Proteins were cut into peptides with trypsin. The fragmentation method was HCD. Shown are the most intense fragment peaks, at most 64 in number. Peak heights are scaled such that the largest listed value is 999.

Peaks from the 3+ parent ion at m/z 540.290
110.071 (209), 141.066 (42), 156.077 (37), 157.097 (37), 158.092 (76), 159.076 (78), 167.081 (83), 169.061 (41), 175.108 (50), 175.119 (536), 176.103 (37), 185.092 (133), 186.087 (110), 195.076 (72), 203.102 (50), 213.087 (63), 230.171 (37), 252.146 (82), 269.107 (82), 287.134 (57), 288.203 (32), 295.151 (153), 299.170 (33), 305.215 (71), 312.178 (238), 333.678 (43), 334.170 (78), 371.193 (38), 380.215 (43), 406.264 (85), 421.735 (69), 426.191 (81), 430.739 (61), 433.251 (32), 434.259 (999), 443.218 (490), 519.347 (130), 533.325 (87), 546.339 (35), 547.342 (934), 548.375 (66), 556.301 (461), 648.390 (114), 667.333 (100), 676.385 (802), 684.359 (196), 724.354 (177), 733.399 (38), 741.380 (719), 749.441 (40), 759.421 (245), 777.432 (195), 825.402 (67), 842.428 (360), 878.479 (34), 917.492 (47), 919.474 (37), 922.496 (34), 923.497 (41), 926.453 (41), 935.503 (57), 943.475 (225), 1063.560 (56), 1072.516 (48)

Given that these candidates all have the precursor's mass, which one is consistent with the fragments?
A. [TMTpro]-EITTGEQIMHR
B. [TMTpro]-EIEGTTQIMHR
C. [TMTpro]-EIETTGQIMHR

Selected: C, [TMTpro]-EIETTGQIMHR. Matched b and y fragment ions: 12 for A, 13 for B and 17 for C.

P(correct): 0.99
Explained peaks: y1 (175.119); y2 (312.178); y3 (443.218); y4 (556.301); y5 (684.359); y6 (741.380); y6++ (371.193); y7 (842.428); y8 (943.475); y9 (1072.516); b1 (434.259); b2 (547.342); b3 (676.385); b4 (777.432); b5 (878.479); b6 (935.503); b7 (1063.560); y1-NH3 (158.092); y2-NH3 (295.151); y3-NH3 (426.191); y5-NH3 (667.333); y5-NH3++ (334.170); y6-NH3 (724.354); y7-NH3 (825.402); y8-NH3 (926.453); b4-H2O (759.421); b6-H2O (917.492); a1 (406.264); a2 (519.347); a3 (648.390); a4 (749.441); internal TG-H2O (141.066); internal TG (159.076); internal TT-CO (175.108); internal TT-H2O (185.092); internal GQ (186.087); internal TT (203.102); internal MH (269.107); internal TGQ (287.134); internal GQI (299.170); Imm-H (110.071); cleaved tag (305.215)